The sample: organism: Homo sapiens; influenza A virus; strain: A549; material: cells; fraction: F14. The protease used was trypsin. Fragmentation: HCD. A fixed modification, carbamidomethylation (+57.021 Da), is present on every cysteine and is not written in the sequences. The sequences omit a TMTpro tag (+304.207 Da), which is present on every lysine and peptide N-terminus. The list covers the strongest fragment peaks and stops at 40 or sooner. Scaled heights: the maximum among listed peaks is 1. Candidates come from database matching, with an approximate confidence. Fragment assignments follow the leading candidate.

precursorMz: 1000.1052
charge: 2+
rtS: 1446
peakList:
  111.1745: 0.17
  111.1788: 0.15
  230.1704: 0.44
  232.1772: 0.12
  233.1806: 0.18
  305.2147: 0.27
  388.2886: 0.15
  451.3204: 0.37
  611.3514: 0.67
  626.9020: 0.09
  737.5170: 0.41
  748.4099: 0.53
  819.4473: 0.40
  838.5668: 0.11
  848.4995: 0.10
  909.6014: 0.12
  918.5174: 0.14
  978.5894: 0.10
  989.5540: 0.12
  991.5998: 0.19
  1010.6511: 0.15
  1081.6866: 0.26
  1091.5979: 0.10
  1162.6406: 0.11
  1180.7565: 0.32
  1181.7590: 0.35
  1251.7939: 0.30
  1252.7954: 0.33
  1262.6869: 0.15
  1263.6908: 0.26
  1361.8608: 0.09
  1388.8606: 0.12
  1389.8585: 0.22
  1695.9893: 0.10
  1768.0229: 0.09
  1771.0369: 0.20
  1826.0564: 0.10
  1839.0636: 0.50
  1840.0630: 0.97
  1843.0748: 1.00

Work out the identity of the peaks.
305.2147 is cleaved tag, 451.3204 is y1, 611.3514 is y2, 737.5170 is b1, 748.4099 is y3, 819.4473 is y4, 838.5668 is b2, 909.6014 is b3, 918.5174 is y5, 989.5540 is y6, 1010.6511 is b4, 1081.6866 is b5, 1180.7565 is b6, 1181.7590 is b6 M+1, 1251.7939 is b7, 1252.7954 is b7 M+1, 1262.6869 is y9, 1388.8606 is b8

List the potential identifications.
KTATAVAHCK 0.99

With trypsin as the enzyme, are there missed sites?
The missed-cleavage count is 1, with no cut after K1.